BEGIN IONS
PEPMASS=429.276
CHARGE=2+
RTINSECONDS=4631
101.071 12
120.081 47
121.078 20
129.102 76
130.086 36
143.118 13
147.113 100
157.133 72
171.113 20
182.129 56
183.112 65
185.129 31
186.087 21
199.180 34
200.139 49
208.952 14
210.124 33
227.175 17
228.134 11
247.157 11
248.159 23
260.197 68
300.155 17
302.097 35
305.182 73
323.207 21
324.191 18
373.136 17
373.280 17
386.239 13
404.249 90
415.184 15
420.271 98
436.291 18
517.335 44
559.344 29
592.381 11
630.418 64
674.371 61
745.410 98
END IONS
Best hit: QVLIVGTK (near certain)
Formula: C39H72N10O11 | Bond coverage: 6 of 7 | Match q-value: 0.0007 | Measured neutral mass: 856.537 Da
Annotated peaks: y1 at 147.11; y2 at 248.16; y3 at 305.18; y4 at 404.25; y5 at 517.34; y6 at 630.42; b2 at 228.13; y1-18 at 129.10; y1-17 at 130.09; y4-18 at 386.24; b2-18 at 210.12; b3-18 at 323.21; b3-17 at 324.19; b4-18 at 436.29; b6-18 at 592.38; a1 at 101.07; a2 at 200.14; parent-18(2+) at 420.27; internal-LI-28 at 199.18; internal-LI at 227.18
Probably mixed in: IADGEILK [z=2] - b2 at 185.13; y2 at 260.20; b3 at 300.16; y3 at 373.28; y5 at 559.34; y6 at 674.37; y7 at 745.41

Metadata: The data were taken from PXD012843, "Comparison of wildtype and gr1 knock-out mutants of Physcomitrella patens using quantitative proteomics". Source organism: Physcomitrium patens. Sample conditions: material: protonema; treatment: high light; time: 1 h; mixed genotypes: wild type background (plastid roGFP2 sensor line) and gr1 knockout. Proteins were digested with trypsin. Note that the data were acquired on Q Exactive with HCD fragmentation.